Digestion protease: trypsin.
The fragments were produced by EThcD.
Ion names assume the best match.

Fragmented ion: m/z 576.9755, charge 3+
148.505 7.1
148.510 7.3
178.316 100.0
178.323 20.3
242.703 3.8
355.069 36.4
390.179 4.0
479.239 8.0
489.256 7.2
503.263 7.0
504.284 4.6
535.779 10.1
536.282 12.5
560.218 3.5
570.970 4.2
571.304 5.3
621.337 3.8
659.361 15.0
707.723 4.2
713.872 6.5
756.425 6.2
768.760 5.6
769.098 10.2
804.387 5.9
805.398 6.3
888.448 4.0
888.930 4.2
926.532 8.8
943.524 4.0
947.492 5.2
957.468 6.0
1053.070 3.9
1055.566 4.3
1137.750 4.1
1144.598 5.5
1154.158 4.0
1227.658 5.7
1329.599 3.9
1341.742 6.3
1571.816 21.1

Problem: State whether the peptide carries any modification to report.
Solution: None.

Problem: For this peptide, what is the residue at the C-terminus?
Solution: R, that is, arginine.

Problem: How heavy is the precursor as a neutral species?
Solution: By the relation M = (m/z − 1.00728) × 3, M is 1727.905 Da.

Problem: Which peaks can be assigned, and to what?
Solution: {"y3 +WQR": 489.256, "y5 +GL": 659.361, "y14+++": 504.284, "z6": 756.425, "z8 +GL": 926.532, "z9 +E": 1055.566, "z11 +TA": 1227.658, "b10": 957.468, "c4": 390.179, "c5 +L": 503.263, "c8 +TAE": 804.387, "c12": 1144.598, "c15 +LWQ": 1571.816, "z12+H": 1341.742, "precursor-H2O+++": 570.970, "precursor-H2O+++ 13C": 571.304}

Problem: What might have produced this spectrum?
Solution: MSPGLTAEGLIGLWQR, 99%